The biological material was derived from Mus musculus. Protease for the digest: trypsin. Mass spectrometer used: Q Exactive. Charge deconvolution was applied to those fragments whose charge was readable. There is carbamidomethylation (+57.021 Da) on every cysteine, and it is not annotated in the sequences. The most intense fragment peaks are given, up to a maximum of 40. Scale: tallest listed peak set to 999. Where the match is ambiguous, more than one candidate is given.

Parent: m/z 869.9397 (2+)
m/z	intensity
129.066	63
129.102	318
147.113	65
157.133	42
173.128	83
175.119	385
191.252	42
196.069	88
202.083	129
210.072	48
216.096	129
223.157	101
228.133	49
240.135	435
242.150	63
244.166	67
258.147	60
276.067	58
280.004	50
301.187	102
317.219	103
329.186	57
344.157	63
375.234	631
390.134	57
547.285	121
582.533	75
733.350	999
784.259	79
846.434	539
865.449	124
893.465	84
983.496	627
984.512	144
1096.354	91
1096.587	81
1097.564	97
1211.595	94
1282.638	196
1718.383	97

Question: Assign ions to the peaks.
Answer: y1 +R (175.119) | y3 +SI (375.234) | y5 +GD (547.285) | y7 +GE (733.350) | y8 +I (846.434) | y9 +H (983.496) | y10 +L (1096.587) | y11 +D (1211.595) | y12 +A (1282.638) | b3 +LSG (258.147) | b4 +A (329.186) | b9 (893.465) | b3-H2O (240.135) | a2 (173.128) | a4 (301.187) | a9 (865.449) | int(GA) (129.066) | int(SGA) (216.096) | int(SGAQ) (344.157)

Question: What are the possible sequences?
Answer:
1. LSGAQADLHIGEGDSIR: almost certain

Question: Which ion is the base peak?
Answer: m/z 733.350 corresponds to y7, i.e. the last 7 residues (GEGDSIR), charge 1+.